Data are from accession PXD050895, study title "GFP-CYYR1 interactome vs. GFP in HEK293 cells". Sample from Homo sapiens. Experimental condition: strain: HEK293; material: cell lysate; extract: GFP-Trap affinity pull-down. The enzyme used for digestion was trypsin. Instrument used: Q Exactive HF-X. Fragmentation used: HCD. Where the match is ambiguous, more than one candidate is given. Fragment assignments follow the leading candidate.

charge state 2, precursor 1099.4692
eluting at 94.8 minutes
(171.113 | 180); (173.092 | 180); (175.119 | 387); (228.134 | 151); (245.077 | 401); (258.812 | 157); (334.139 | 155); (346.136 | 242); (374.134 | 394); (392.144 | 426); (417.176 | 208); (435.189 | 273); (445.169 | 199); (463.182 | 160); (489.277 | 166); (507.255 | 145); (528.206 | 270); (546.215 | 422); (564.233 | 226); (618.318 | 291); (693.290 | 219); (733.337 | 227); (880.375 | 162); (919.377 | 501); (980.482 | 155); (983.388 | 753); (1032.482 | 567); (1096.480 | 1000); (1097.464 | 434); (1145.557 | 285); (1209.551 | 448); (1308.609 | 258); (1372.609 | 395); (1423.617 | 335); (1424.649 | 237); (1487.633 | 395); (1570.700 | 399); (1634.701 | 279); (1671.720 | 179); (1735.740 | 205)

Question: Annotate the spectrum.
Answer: y1 = 175.119; y4 = 489.277; y5 = 618.318; y6 = 733.337; y7 = 880.375; y8 = 983.388; y9 = 1096.480; y10 = 1209.551; y11 = 1372.609; y12 = 1487.633; y13 = 1634.701; y14 = 1735.740; b2 = 245.077; b3 = 392.144; b4 = 463.182; b5 = 564.233; y10-CH4SO = 1145.557; b3-H2O = 374.134; b4-H2O = 445.169; b5-H2O = 546.215; b6-H2O = 693.290; internal AT = 173.092; internal NL = 228.134; internal DFA = 334.139

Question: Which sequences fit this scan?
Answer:
* EDFATFDYILCM(ox)DESNLR, firm

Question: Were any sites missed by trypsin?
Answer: Missed sites: 0.

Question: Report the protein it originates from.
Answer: Low molecular weight phosphotyrosine protein phosphatase (ACP1, P24666), residues 81 to 98.